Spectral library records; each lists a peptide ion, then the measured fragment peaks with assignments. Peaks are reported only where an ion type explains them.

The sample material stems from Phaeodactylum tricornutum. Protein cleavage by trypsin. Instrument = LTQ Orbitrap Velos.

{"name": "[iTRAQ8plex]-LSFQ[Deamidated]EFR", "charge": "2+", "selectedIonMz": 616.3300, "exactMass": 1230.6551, "productMz": [102.055,175.119,322.188,418.293,451.232,607.324,781.435,814.372,910.481], "height": [22,24,100,70,16,22,16,62,91], "ion": ["immonium E","y1","y2","b1","y3","p-H2O++","b4","y6","b5"]}
Est. probability: 95%

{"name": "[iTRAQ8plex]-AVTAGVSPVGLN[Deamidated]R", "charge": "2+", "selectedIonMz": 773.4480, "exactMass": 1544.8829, "productMz": [112.087,157.097,158.092,169.134,175.119,197.129,230.113,254.150,273.119,290.145,341.183,348.250,376.246,443.227,447.320,460.251,475.315,482.262,576.363,639.346,647.399,656.372,704.421,726.375,743.405,803.491,842.471,890.522,899.494,970.531,1071.580,1170.648], "height": [7,12,9,7,78,6,6,11,13,5,6,12,100,7,11,7,24,7,10,18,5,24,16,8,17,7,7,10,24,23,45,38], "ion": ["immonium R-NH3","int GV","y1-NH3","int PV-CO","y1","int PV","int TAG","int PVG","y2-NH3","y2","int GVSP","a1","b1","y4-NH3","a2","y4","b2","int PVGLN[Deamidated]","b3","y6-NH3","b4","y6","b5","y7-NH3","y7","b6","y8","b7","y9","y10","y11","y12"]}
Est. probability: 99%

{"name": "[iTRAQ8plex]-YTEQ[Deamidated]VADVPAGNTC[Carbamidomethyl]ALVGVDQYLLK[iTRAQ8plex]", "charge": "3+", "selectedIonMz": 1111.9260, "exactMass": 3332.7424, "productMz": [226.117,340.160,451.318,468.275,564.400,677.488,827.408,840.541,926.473,968.622,997.507,1083.636,1211.607,1239.721,1338.784,1379.689,1451.878], "height": [7,8,26,6,19,11,13,9,17,7,11,18,100,54,19,11,6], "ion": ["int PAG","int PAGN","y1","b1","y2","y3","b4","y4","b5","y5","b6","y6","b8","y8","y9","b10","y10"]}
Est. probability: 95%

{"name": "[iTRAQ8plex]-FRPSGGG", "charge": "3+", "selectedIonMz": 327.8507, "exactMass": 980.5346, "productMz": [133.061,304.694,305.211,374.167,387.731,396.736,416.242,425.247,452.280,453.757,530.269,591.353], "height": [93,52,23,15,34,43,10,100,22,51,32,56], "ion": ["y2","b2++","intact tag","y5","b4-H2O++","b4++","b5-H2O++","b5++","b1","b6++","y6","b2-NH3"]}
Est. probability: 95%